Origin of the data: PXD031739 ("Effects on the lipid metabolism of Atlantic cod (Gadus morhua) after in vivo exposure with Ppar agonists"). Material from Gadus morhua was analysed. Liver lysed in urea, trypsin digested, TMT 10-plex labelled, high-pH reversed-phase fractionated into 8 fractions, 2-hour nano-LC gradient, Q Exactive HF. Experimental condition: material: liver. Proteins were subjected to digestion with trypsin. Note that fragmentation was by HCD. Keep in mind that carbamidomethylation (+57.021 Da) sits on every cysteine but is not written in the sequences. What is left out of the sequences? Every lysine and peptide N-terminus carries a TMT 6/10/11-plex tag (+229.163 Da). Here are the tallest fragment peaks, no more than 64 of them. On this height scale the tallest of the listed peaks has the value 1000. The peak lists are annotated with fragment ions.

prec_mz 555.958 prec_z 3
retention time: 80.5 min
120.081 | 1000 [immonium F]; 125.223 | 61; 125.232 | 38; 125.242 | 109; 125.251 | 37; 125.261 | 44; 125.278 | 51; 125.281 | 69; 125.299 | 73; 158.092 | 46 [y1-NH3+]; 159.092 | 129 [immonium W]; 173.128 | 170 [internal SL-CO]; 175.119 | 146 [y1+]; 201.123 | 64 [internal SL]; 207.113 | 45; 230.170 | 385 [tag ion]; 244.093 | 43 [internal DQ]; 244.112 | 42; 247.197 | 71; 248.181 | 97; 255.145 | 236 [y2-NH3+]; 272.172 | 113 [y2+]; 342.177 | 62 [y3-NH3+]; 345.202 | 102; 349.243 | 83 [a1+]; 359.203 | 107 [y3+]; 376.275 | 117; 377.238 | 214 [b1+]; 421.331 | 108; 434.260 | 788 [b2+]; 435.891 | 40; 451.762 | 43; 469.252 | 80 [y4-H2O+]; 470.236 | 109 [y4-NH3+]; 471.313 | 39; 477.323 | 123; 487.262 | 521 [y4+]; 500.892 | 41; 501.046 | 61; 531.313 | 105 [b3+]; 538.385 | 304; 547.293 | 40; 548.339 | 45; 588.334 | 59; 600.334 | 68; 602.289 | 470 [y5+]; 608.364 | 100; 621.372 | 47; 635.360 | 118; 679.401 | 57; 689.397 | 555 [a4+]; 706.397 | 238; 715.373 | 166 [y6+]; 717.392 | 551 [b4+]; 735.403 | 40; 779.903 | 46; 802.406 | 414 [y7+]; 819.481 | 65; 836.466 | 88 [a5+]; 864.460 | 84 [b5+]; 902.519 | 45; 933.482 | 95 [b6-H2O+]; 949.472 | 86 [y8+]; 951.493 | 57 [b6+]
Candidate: FGPWFSLDQSPR
P(correct): 99%
Close rivals: none in contention
Molecular formula: C76[13C]4H113N18[15N]O20
Bonds covered: 11 of 11
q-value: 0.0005
From protein: Phospholipase B-like (plbd2, A0A8C5AKA5)
Species: Gadus morhua
Stretches of unproven order: none